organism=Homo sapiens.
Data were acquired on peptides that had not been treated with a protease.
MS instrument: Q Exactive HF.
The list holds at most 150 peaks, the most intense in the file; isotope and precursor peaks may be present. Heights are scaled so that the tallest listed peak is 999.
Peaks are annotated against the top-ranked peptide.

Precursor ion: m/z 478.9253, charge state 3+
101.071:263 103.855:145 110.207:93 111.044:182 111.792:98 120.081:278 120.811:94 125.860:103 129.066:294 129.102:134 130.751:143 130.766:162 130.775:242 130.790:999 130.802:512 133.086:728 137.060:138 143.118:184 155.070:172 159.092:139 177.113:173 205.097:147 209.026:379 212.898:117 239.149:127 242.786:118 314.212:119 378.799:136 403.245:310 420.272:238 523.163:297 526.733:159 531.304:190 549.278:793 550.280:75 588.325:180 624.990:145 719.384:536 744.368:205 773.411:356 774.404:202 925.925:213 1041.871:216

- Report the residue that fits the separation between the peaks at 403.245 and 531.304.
  Here the gap is 128.059, a match for glutamine (Q) with its residue mass of 128.059.

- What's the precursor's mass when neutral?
  With 1.00728 as the proton mass, (m/z − 1.00728) × 3 = 1433.754 Da.

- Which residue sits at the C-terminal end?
  It is tryptophan (W).

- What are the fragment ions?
  205.097 is y1 | 549.278 is y4 | 719.384 is y6 | 403.245 is b3 | 531.304 is b4 | 588.325 is b5 | 773.411 is b7 | 239.149 is b2-NH3 | 101.071 is imm(Q) | 120.081 is imm(F) | 159.092 is imm(W) | 550.280 is y4 13C

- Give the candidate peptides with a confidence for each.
  #1 RVFQGQGLSTRW (0.99)